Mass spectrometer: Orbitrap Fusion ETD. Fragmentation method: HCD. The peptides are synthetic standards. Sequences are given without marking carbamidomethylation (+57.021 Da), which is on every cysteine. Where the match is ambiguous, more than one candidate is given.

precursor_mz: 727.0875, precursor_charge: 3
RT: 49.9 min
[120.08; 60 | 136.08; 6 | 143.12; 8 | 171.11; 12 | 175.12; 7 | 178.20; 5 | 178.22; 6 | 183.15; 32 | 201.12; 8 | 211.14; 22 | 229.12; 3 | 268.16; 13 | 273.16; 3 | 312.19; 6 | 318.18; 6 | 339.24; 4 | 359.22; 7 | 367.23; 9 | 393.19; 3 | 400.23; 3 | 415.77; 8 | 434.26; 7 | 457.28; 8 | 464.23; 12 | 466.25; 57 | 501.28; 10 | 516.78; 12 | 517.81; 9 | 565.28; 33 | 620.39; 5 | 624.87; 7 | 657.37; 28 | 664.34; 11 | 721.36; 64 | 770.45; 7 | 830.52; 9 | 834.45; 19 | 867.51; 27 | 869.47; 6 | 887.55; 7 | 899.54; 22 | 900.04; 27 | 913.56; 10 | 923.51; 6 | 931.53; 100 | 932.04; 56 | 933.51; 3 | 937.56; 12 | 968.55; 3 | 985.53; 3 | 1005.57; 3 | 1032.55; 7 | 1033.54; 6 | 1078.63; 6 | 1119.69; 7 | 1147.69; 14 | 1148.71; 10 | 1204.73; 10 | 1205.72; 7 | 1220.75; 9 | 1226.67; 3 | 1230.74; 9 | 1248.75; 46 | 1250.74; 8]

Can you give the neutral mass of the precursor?
2178.241 Da, found by subtracting 1.00728 from the m/z and multiplying the difference by 3.

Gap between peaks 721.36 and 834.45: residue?
The step is 113.09; leucine or isoleucine (L/I) has residue mass 113.08 and matches it.

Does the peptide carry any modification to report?
Yes. The peptide carries the following: oxidation on M20.

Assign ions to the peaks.
- 721.36: y7
- 120.08: immonium F
- 466.25: y9++
- 1248.75: b12
- 565.28: y5
- 183.15: internal PL-CO
- 657.37: y7-CH4SO
- 867.51: y9-CH4SO
- 211.14: internal PL
- 834.45: y8
- 1147.69: b11
- 268.16: internal PIG
- 937.56: b9
- 464.23: y4
- 516.78: y10++
- 171.11: b2
- 664.34: y6
- 1148.71: b11 isotope
- 501.28: y5-CH4SO
- 367.23: internal PIGV
- 1230.74: b12-H2O
- 517.81: b10++
- 1220.75: a12
- 143.12: a2
- 201.12: internal VT
- 1032.55: y10
- 175.12: y1
- 770.45: y8-CH4SO
- 434.26: y9-CH4SO++
- 624.87: b12++
- 1119.69: a11
- 312.19: internal PIT
- 1033.54: y10 isotope
- 318.18: b3
- 620.39: internal PGVRPL
- 400.23: y4-CH4SO
- 393.19: y3
- 968.55: y10-CH4SO

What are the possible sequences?
GLFPGVRPLPITPIGVTAAM(ox)R 99%

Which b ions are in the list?
b2, b3, b9, b10, b11 and b12.

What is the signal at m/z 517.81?
The ion b10++ accounts for m/z 517.81: the first 10 residues (GLFPGVRPLP), charge 2+.

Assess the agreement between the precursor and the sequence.
The error is +2.7 ppm, given a calculated m/z of 727.0855.

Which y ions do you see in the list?
y1, y3, y4, y5, y6, y7, y8, y9 and y10.